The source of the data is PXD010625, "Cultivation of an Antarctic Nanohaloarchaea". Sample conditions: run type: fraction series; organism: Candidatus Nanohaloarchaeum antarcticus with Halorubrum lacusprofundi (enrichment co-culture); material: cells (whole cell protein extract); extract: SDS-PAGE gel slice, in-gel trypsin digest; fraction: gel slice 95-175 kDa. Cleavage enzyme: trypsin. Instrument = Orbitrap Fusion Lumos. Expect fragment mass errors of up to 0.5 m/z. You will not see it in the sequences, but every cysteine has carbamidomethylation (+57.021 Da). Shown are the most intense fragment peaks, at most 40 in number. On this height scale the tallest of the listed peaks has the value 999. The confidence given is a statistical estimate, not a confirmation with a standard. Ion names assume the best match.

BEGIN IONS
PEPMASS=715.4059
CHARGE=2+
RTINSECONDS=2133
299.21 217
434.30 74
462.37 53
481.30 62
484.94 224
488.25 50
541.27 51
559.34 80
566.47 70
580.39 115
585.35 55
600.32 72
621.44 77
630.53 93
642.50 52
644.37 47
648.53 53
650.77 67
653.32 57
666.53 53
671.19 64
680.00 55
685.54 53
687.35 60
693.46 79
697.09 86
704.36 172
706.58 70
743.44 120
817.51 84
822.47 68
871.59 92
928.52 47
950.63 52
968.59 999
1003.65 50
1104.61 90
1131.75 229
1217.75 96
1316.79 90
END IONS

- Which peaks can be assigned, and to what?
  488.25: y4
743.44: y7 +LAA
871.59: y8 +Q
968.59: y9 +P
484.94: y9 2+
1131.75: y10 +Y
566.47: y10 2+
1316.79: y12 +GQ
299.21: b3 +IGQ
462.37: b4 +Y
687.35: b6 +PQ
950.63: y9-H2O
621.44: y11-H2O 2+
541.27: b5-H2O
434.30: a4
559.34: b5 or y5
630.53: y6 or y11 2+
706.58: precursor-H2O 2+

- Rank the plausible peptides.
    IGQYPQLAAVLEK - 99%

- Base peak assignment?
  Identity of m/z 968.59: y9 - the last 9 residues (PQLAAVLEK), charge 1+.

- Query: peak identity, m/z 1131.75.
  The peak at m/z 1131.75 is y10: the last 10 residues (YPQLAAVLEK), charge 1+.

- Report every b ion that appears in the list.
  b3, b4 and b6.

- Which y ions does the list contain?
  y4, y7, y8, y9, y10 and y12.